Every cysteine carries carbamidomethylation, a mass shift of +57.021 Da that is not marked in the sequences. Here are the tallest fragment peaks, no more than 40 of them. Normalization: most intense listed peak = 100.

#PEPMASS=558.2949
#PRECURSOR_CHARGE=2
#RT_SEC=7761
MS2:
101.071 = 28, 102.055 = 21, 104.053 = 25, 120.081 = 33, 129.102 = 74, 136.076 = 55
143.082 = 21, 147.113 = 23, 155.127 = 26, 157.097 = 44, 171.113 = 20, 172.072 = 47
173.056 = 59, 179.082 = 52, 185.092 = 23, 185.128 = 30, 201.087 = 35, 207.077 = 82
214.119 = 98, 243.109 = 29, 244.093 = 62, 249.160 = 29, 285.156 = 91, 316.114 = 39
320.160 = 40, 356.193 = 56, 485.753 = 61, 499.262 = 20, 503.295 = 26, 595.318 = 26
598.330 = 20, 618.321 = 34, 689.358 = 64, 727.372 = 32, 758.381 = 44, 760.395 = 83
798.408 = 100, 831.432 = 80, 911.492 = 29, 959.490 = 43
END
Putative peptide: [+43.0058]-LGAAAADAVTGR
Match confidence: 99%
Theoretical neutral mass: 1114.5731 Da | Error: +1.9 ppm | Backbone bonds with an ion: 7 of 11 | Observed mass: 1114.575 Da | Order not shown by the fragments: A8-R12
Marked peaks:
a1	129.102
b1	157.097
b2	214.119
b3	285.156
b4	356.193
y5	503.295
y6	618.321
y7	689.358
y8	760.395
y9	831.432
y11	959.490

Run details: Derived from Homo sapiens. The protease here was trypsin. The spectra were recorded with HCD fragmentation.